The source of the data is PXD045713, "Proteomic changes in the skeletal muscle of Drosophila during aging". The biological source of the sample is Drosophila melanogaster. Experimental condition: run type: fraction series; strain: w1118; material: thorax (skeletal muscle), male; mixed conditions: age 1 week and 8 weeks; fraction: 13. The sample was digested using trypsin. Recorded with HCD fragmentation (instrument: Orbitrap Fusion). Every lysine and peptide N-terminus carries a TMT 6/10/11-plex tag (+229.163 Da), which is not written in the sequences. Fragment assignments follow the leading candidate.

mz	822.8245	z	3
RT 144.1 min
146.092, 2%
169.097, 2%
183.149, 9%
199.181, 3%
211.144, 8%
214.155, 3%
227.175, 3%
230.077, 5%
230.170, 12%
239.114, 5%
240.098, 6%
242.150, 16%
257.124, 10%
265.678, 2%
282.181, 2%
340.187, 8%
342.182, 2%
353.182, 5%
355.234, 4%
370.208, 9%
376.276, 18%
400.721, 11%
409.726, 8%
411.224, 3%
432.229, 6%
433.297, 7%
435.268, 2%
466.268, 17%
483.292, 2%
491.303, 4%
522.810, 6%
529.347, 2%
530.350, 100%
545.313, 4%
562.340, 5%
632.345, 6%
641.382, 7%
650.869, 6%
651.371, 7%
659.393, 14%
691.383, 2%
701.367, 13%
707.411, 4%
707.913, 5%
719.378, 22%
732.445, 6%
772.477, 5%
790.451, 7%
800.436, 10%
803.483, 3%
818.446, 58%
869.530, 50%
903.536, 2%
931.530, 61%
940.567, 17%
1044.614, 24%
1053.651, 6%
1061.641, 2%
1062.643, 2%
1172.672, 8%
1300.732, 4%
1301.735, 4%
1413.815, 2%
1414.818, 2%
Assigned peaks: y1 = 376.28; y2 = 433.30; y3 = 530.35; y3²⁺ = 265.68; y4 = 659.39; y5 = 772.48; y6 = 869.53; y6²⁺ = 435.27; y7 = 940.57; y8 = 1053.65; b2 = 432.23; b3 = 545.31; b4 = 632.35; b5 = 719.38; b6 = 818.45; b7 = 931.53; b8 = 1044.61; b9 = 1172.67; b10 = 1300.73; b11 = 1413.82; y4-H2O = 641.38; b5-H2O = 701.37; b6-H2O = 800.44; a5 = 691.38; a6 = 790.45; a7 = 903.54; int. AP = 169.10; int. PL-CO = 183.15; int. IL-CO = 199.18; int. PL = 211.14; int. LQ-CO = 214.16; int. IL = 227.18; int. LQ = 242.15; int. QQ = 257.12; int. IAP = 282.18; int. PLE = 340.19; int. ILQ = 355.23; int. LQQ = 370.21; int. APLE = 411.22; int. ILQQ = 483.29; whole tag = 230.17; b10 isotope = 1301.74; b11 isotope = 1414.82
Top hit: SDLSSVILQQLIAPLEPGK
Conf.: 99%
Molecular formula: C106[13C]8H194N24[15N]2O33
Theoretical neutral mass: 2465.4511 Da
Intensity explained: 83%
Source protein: Protein purity of essence (poe, Q9VLT5)
Location: 177-195
Taxon: Drosophila melanogaster
Residues the ladder does not order: S1-D2